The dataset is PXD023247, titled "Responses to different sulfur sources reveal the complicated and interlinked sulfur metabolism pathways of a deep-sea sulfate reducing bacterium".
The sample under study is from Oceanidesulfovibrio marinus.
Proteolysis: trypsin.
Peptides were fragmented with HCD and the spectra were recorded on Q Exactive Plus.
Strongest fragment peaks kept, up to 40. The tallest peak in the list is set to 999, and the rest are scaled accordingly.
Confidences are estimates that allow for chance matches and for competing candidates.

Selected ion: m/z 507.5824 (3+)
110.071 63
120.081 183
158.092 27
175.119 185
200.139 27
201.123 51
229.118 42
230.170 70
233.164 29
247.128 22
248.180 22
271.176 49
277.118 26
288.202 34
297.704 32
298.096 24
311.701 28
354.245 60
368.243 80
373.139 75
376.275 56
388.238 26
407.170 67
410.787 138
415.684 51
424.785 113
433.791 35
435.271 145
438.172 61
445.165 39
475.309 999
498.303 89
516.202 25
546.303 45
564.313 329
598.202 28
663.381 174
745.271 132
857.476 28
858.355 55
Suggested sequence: FC[Carbamidomethyl]HANDLVEFIR
Confidence in the match: 99%
Also possible: none found
Chemical formula: C68H101N19O19S; Theoretical neutral mass: 1519.7242 Da; Matched intensity: 47%; Backbone bonds with an ion: 8 of 11; Precursor neutral mass: 1519.725 Da
Assigned peaks:
mz,ion
564.313,y4
175.119,y1
120.081,immonium F
663.381,y5
435.271,y3
745.271,b6
373.139,b6++
110.071,immonium H
438.172,int(HAND)
858.355,b7
201.123,int(DL-CO)
271.176,y2-NH3
546.303,y4-H2O
229.118,int(DL)
445.165,b3
288.202,y2
158.092,y1-NH3
277.118,int(EF)
516.202,b4
298.096,int(C[Carbamidomethyl]H)